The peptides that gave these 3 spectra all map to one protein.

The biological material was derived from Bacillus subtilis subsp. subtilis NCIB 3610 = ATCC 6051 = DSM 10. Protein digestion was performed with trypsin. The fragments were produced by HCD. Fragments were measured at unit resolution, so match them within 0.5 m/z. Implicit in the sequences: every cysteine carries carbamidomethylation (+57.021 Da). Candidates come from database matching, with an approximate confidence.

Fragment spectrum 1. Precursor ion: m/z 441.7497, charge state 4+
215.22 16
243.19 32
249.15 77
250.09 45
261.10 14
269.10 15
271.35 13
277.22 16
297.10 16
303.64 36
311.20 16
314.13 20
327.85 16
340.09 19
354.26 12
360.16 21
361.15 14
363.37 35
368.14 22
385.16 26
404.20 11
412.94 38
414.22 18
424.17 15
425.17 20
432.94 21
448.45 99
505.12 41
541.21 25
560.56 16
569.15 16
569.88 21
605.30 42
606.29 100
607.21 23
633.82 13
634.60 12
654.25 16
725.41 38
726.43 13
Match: AGNAALEEIAVALHTRK
Confidence: firm
Identified fragments:
448.45  y8++
505.12  y9++
725.41  y6
412.94  y7++
363.37  y6++
243.19  b3
385.16  b5
541.21  y4
368.14  b5-NH3
314.13  b4
327.85  y5++
297.10  b4-NH3
654.25  y5
633.82  y11++
726.43  y6 isotope
271.35  y4++
404.20  y3

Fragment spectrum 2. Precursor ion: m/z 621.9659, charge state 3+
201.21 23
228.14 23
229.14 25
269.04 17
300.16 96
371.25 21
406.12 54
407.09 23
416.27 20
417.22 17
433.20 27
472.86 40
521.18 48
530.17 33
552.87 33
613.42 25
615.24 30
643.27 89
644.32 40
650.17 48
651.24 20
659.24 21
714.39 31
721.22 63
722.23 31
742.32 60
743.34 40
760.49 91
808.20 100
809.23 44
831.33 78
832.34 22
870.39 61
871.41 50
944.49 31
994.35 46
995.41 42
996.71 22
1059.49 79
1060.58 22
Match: ERFPIVQWSAEDACR
Confidence: firm
Identified fragments:
808.20  y7
643.27  b5
721.22  y6
870.39  b7
742.32  b6
406.12  y3
650.17  y5
521.18  y4
994.35  y8
809.23  y7 isotope
644.32  b5 isotope
530.17  b4
722.23  y6 isotope
433.20  b3
659.24  y11-NH3++ or y11-H2O++
651.24  y5 isotope
269.04  b2-NH3

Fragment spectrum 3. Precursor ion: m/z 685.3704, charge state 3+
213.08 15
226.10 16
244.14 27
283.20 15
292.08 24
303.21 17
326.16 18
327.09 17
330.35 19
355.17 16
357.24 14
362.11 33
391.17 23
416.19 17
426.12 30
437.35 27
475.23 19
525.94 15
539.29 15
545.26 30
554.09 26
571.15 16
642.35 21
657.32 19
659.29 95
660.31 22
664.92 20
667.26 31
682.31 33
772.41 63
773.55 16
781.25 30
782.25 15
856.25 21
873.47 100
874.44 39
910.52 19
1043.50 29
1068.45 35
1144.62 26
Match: KDFYQVETGITLNEIKR
Confidence: firm
Identified fragments:
873.47  y7
659.29  y5
772.41  y6
874.44  y7 isotope
1068.45  b9
682.31  b5
545.26  y4
781.25  b6
1043.50  y9
244.14  b2
437.35  y7++
1144.62  y10
554.09  b4
391.17  b3
660.31  y5 isotope
910.52  b7
330.35  y5++
303.21  y2
416.19  y3
773.55  y6 isotope
226.10  b2-H2O
525.94  b9-H2O++
782.25  b6 isotope

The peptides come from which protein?
2-isopropylmalate synthase (leuA, P94565).

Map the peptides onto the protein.
ERFPIVQWSAEDACR (130-144), AGNAALEEIAVALHTRK (235-251), KDFYQVETGITLNEIKR (251-267).

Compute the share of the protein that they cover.
Residues covered: 48; residues in the protein: 518; coverage: 9%.